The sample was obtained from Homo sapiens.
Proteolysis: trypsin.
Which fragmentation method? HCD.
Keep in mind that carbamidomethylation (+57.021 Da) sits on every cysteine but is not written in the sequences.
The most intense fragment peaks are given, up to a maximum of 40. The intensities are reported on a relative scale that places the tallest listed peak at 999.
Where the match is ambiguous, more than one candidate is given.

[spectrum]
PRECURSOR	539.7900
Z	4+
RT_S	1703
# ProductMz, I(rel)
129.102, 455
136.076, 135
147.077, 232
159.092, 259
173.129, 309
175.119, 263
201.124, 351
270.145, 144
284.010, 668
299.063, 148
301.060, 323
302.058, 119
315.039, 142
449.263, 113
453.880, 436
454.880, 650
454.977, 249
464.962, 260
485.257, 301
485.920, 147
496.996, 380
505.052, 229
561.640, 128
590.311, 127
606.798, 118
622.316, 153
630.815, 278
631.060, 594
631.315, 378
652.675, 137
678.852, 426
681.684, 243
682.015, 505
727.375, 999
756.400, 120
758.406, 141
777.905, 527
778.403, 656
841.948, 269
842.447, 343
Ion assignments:
175.119: y1
678.852: y11^2
727.375: y12^2
485.257: y12^3
777.905: y13^2
841.948: y14^2
561.640: y14^3
652.675: y16^3
681.684: y17^3
201.124: b2
270.145: b3-H2O
173.129: a2
159.092: Imm-W
682.015: y17^3 isotope
778.403: y13^2 isotope
842.447: y14^2 isotope
Best candidate: ISSWKTPPQENRDKNLSR (strong)
Share of listed intensity explained: 47%; Protein: T-complex protein 10A homolog 1 (TCP10L, Q8TDR4); Location: 175-192